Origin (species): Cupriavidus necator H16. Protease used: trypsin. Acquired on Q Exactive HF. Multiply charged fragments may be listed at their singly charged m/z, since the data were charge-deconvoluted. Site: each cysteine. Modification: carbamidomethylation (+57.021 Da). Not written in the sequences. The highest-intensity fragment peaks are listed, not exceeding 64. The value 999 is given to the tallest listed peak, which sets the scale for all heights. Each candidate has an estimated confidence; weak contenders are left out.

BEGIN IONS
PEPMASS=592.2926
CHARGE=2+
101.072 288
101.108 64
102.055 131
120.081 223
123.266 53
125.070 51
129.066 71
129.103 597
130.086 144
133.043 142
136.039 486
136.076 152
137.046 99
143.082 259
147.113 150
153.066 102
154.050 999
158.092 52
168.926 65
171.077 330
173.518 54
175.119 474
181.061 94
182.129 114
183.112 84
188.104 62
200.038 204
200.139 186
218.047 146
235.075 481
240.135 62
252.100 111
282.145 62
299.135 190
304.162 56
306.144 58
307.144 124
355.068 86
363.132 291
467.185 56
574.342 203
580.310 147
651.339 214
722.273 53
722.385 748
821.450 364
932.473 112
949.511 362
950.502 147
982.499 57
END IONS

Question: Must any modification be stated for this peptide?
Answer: Yes, the peptide carries oxidation on M2.

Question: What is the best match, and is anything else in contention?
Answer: SM[+15.9949]QVAAYLER, 0.99

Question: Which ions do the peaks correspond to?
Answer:
Q immonium 101.07
E immonium 102.06
Y immonium 136.08
y1-NH3 158.09
b2-CH4SO 171.08
y1 175.12
b2 235.08
b3-CH4SO 299.14
y2 304.16
internal-AAY 306.14
b3 363.13
y4 580.31
y5 651.34
y6 722.39
y7 821.45
y8-NH3 932.47
y8 949.51

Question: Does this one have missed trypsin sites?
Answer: No missed cleavages.

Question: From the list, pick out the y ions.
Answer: y1, y2, y4, y5, y6, y7 and y8.

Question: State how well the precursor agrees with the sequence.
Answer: The error is +0.3 ppm, given a calculated m/z of 592.2924.